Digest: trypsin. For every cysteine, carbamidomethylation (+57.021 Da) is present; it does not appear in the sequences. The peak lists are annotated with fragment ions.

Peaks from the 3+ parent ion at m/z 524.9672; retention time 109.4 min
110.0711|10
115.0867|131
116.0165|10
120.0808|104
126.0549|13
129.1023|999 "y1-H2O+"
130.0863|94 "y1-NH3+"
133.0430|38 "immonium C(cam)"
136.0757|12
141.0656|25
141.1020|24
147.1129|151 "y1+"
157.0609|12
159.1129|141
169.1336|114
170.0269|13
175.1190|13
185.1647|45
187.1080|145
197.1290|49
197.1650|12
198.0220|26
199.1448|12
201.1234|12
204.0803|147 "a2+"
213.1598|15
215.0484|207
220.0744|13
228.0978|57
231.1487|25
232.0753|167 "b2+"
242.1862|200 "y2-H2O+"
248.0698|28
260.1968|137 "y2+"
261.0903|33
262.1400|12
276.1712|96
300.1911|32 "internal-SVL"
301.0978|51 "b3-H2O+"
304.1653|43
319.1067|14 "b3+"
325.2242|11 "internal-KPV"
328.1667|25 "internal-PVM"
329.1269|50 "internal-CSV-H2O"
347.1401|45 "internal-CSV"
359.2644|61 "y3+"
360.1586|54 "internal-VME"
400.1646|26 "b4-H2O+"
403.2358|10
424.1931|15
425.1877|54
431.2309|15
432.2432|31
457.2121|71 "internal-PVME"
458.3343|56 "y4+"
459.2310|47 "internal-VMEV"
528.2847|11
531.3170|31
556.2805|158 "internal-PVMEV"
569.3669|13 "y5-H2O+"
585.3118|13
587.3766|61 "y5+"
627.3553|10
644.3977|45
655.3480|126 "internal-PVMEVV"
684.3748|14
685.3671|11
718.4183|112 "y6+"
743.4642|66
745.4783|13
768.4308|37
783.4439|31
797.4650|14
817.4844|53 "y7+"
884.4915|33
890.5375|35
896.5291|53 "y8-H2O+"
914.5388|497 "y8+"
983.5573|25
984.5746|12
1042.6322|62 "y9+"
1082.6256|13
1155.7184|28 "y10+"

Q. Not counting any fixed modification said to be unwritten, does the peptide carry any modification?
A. None.

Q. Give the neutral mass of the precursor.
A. (m/z − 1.00728) × 3 = 1571.880 Da.

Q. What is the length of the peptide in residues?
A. Number of residues: 14.

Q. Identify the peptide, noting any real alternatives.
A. ACSVLKPVMEVVLK (confidence 99%)

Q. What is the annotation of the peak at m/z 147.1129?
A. The peak at m/z 147.1129 comes from y1+, that is, the last residue (K), charge 1+.

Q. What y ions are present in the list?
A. y1, y2, y3, y4, y5, y6, y7, y8, y9 and y10.

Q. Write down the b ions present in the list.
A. b2 and b3.

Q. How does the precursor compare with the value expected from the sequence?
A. We calculate m/z 524.9666, so the error is +1.2 ppm.